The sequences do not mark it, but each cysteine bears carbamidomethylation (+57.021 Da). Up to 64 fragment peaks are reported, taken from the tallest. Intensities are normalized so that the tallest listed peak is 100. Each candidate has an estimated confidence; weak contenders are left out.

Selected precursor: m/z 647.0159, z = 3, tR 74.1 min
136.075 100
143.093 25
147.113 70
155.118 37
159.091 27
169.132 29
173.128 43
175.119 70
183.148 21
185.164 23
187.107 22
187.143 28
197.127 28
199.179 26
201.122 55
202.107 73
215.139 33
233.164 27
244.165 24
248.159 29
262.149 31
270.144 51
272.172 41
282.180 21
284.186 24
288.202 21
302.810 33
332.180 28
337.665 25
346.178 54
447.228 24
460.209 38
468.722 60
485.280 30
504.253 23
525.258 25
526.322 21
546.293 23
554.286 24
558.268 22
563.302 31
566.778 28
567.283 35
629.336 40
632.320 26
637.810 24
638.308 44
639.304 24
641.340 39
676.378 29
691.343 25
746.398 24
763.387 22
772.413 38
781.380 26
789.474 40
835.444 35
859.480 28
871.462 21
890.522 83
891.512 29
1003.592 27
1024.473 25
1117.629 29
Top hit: ITDLYTDLRDGRM[Oxidation]LIK (0.90)
Elemental formula: C84H143N23O27S
Calculated mass: 1938.0244 Da
Intensity explained: 17%
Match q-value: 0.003
From protein: Spectrin beta chain, non-erythrocytic 1 (Sptbn1, Q62261)
Fragment annotation: imm(Y) 136.075; y1 147.113; precursor-NH3(3+) 641.340; b2 215.139; y9 1117.629; y3(2+) 187.143; b2-H2O 197.127; b11(2+) 632.320; b9(2+) 546.293

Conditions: The biological source of the sample is Mus musculus. The sample: strain: C57BL/6; material: jejunum enterocytes. The proteins were cleaved with trypsin. The fragmentation method was HCD.